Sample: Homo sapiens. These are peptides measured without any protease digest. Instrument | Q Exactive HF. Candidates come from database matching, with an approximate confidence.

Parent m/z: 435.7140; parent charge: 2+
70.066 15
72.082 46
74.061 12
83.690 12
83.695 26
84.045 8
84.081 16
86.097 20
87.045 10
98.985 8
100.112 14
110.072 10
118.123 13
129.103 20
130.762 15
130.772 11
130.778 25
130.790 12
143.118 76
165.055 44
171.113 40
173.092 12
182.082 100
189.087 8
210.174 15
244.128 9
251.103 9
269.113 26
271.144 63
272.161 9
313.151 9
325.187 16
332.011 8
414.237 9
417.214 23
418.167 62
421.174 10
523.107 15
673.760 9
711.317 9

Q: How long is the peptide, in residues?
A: It has 9 residues.

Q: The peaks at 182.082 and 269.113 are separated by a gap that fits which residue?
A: The gap is 87.031, which matches serine (S), residue mass 87.032.

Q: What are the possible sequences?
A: AVTAASTSY - firm

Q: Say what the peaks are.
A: y_1 at 182.082 | a_2 at 143.118 | V immonium at 72.082 | b_2 at 171.113 | y_2 at 269.113 | b_4-H2O at 325.187 | T immonium at 74.061 | y_2-H2O at 251.103 | int TAA at 244.128 | b_5 at 414.237 | b_3 at 272.161

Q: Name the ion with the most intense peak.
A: Identity of m/z 182.082: y_1 - the last residue (Y), charge 1+.

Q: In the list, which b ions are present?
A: b2, b3 and b5.

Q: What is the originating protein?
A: RNA-binding protein 4 (RBM4, Q9BWF3), residues 295 to 303.